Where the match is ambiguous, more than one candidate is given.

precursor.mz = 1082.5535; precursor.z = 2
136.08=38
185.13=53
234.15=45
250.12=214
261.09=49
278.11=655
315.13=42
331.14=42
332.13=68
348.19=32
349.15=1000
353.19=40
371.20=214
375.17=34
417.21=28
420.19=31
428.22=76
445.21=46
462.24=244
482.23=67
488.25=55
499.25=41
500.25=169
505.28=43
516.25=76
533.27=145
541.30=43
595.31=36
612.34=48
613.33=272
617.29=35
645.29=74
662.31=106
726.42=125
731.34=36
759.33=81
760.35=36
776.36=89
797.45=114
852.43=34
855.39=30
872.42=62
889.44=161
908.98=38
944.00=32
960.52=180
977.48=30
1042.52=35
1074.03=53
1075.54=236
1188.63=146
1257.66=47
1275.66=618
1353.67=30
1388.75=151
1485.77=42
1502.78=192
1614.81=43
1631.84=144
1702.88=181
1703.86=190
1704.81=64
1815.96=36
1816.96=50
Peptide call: NYALAENISIDYAILEHSK
P(correct): 99%
Modifications: none
Formula: C97H150N24O32
Monoisotopic mass: 2163.0848 Da
Backbone bonds with an ion: 16 of 18
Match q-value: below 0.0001
Taxon: Cellulophaga lytica
Fragment assignments: imm. Y = 136.08 | int AL = 185.13 | y2 = 234.15 | a2 = 250.12 | b2-NH3 = 261.09 | b2 = 278.11 | int AEN = 315.13 | b3-H2O = 331.14 | b3-NH3 = 332.13 | int YAL = 348.19 | b3 = 349.15 | y3-H2O = 353.19 | y3 = 371.20 | int LAEN = 428.22 | b4-NH3 = 445.21 | b4 = 462.24 | y4-H2O = 482.23 | y4 = 500.25 | a5 = 505.28 | b5-NH3 = 516.25 | b5 = 533.27 | y5-H2O = 595.31 | y5 = 613.33 | b6-NH3 = 645.29 | b6 = 662.31 | y6 = 726.42 | b7-NH3 = 759.33 | b7 = 776.36 | y7 = 797.45 | b8-NH3 = 872.42 | b8 = 889.44 | y17^2+ = 944.00 | y8 = 960.52 | precursor-NH3^2+ = 1074.03 | y9 = 1075.54 | y10 = 1188.63 | y11-H2O = 1257.66 | y11 = 1275.66 | y12 = 1388.75 | y13-NH3 = 1485.77 | y13 = 1502.78 | y14-NH3 = 1614.81 | y14 = 1631.84 | y15 = 1702.88 | y16 = 1815.96 | y16 isotope = 1816.96

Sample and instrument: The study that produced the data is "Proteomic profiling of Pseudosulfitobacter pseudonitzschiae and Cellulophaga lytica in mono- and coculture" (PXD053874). Species listed for the study: Cellulophaga lytica and Pseudosulfitobacter pseudonitzschiae. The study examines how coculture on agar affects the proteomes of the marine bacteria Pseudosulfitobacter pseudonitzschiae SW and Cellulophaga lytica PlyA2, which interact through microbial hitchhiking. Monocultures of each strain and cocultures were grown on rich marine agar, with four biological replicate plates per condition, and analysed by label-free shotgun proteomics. Experimental condition: material: cells from agar colonies; medium: RMAR agar (1.2% agar). Protease for the digest: trypsin. Setup: Orbitrap Exploris 480, HCD.